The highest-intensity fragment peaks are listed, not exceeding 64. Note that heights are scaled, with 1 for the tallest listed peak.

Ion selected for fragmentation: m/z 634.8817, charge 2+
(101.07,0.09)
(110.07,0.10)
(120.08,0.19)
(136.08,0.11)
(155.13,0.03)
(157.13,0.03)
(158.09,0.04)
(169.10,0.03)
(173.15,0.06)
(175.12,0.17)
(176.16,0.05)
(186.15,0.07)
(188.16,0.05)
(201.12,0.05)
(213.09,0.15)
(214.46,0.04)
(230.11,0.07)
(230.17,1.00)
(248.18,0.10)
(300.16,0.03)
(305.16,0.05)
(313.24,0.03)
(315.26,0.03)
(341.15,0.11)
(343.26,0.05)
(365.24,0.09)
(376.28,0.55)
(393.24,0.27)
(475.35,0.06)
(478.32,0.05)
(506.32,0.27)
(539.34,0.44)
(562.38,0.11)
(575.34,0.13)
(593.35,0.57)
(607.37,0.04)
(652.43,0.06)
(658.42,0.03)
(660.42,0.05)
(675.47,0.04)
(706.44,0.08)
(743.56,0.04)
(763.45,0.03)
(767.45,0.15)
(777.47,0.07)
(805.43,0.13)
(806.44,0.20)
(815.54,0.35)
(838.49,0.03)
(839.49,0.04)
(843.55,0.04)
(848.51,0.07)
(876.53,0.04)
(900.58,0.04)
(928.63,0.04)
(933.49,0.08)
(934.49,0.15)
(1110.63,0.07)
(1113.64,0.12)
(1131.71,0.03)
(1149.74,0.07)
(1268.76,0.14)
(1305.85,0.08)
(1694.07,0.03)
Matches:
* [TMT6plex]-YLTVAAVFR	99%
PTMs: a TMT 6/10/11-plex tag on the N-terminus; Intensity explained: 36%; Cleavages seen: 7 of 8
Peak assignments:
(101.07,0.09) <n/a>
(110.07,0.10) <n/a>
(120.08,0.19) <imm F>
(136.08,0.11) <imm Y>
(155.13,0.03) <n/a>
(157.13,0.03) <n/a>
(158.09,0.04) <y1-NH3>
(169.10,0.03) <n/a>
(173.15,0.06) <n/a>
(175.12,0.17) <y1>
(176.16,0.05) <n/a>
(186.15,0.07) <n/a>
(188.16,0.05) <n/a>
(201.12,0.05) <n/a>
(213.09,0.15) <n/a>
(214.46,0.04) <n/a>
(230.11,0.07) <n/a>
(230.17,1.00) <cleaved tag>
(248.18,0.10) <n/a>
(300.16,0.03) <n/a>
(305.16,0.05) <y2-NH3>
(313.24,0.03) <n/a>
(315.26,0.03) <n/a>
(341.15,0.11) <n/a>
(343.26,0.05) <n/a>
(365.24,0.09) <a1>
(376.28,0.55) <n/a>
(393.24,0.27) <b1>
(475.35,0.06) <n/a>
(478.32,0.05) <a2>
(506.32,0.27) <b2>
(539.34,0.44) <n/a>
(562.38,0.11) <n/a>
(575.34,0.13) <n/a>
(593.35,0.57) <n/a>
(607.37,0.04) <b3>
(652.43,0.06) <n/a>
(658.42,0.03) <n/a>
(660.42,0.05) <n/a>
(675.47,0.04) <n/a>
(706.44,0.08) <b4>
(743.56,0.04) <n/a>
(763.45,0.03) <y7>
(767.45,0.15) <n/a>
(777.47,0.07) <b5>
(805.43,0.13) <n/a>
(806.44,0.20) <n/a>
(815.54,0.35) <n/a>
(838.49,0.03) <n/a>
(839.49,0.04) <n/a>
(843.55,0.04) <n/a>
(848.51,0.07) <b6>
(876.53,0.04) <y8>
(900.58,0.04) <n/a>
(928.63,0.04) <n/a>
(933.49,0.08) <n/a>
(934.49,0.15) <n/a>
(1110.63,0.07) <n/a>
(1113.64,0.12) <n/a>
(1131.71,0.03) <n/a>
(1149.74,0.07) <n/a>
(1268.76,0.14) <p>
(1305.85,0.08) <n/a>
(1694.07,0.03) <n/a>

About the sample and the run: Species sampled: Homo sapiens. The sample: strain: iPSC line with NKX2-1 GFP and SFTPC tdTomato reporters; material: iPSC-derived alveolar epithelial type 2 cells; genotype: doxycycline-inducible KRAS G12D in AAVS1; extract: whole proteome; tmt mix: doxycycline vs vehicle. Proteolysis: trypsin. Measurements were performed with Q Exactive HF-X as the instrument. The software merged each recognised isotope cluster into one peak at charge 1.